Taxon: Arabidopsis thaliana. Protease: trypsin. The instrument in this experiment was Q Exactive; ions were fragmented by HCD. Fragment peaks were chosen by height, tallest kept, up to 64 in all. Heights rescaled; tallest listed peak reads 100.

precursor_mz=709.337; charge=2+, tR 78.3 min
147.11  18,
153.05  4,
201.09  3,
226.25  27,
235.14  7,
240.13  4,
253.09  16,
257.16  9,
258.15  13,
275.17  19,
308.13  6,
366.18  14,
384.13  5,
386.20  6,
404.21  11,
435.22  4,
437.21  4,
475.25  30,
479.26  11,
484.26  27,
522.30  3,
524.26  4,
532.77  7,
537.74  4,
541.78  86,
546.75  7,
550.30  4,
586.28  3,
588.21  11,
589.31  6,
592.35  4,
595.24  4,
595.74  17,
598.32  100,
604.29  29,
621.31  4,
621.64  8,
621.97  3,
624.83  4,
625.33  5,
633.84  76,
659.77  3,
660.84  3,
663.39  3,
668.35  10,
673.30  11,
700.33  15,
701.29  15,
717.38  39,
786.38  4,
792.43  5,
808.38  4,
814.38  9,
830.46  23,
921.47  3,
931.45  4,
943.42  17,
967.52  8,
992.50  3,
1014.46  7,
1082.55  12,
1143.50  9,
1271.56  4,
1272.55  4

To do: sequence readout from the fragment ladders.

The precursor sits at m/z 709.337 with charge 2+, so the neutral mass is 1416.659 Da.

y ions read from the C-terminal end; the starting point is water plus a proton (19.018):
y1 147.11: +128.09 = K
y2 275.17: +128.06 = Q
y3 404.21: +129.04 = E
y4 475.25: +71.04 = A
y5 604.29: +129.04 = E
y6 717.38: +113.09 = L/I
y7 830.46: +113.08 = L/I
y8 967.52: +137.06 = H
y9 1082.55: +115.03 = D
What is left from the last y ion to MH+: 335.12 = an open gap

Stepping through the b ions from the N-terminus, beginning from a proton (1.007):
b? 588.21: +587.20 = an open gap
b? 701.29: +113.08 = L/I
b? 814.38: +113.09 = L/I
b? 943.42: +129.04 = E
b? 1014.46: +71.04 = A
b? 1143.50: +129.04 = E
b? 1271.56: +128.06 = Q
From the final b ion to the whole peptide (MH+ minus water): 128.10 = K

What the steps support is <gap 335.12>DHLLEAEQK; they leave the rest open. L stands for leucine or isoleucine, which have the same mass.

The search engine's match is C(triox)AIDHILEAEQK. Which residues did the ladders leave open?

335.12: C(triox)AI, 335.115 by calculation
Peptide mass: 1416.655 Da (calculated).

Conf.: 0.90
Fragment ions: {"y1": 147.11, "EA internal": 201.09, "DH internal": 253.09, "y2-H2O": 257.16, "y2-NH3": 258.15, "y2": 275.17, "a3": 308.13, "IDH internal": 366.18, "y3-H2O": 386.20, "y3": 404.21, "AIDH internal": 437.21, "y4": 475.25, "IDHI internal": 479.26, "y8 2+": 484.26, "y9-H2O 2+": 532.77, "y9 2+": 541.78, "y5-H2O": 586.28, "b5": 588.21, "y10-H2O 2+": 589.31, "y10 2+": 598.32, "y5": 604.29, "y11-H2O 2+": 624.83, "y11-NH3 2+": 625.33, "y11 2+": 633.84, "a6": 673.30, "p-H2O 2+": 700.33, "b6": 701.29, "y6": 717.38, "a7": 786.38, "b7": 814.38, "y7": 830.46, "b8": 943.42, "y8": 967.52, "b9": 1014.46, "y9": 1082.55, "b10": 1143.50, "b11": 1271.56}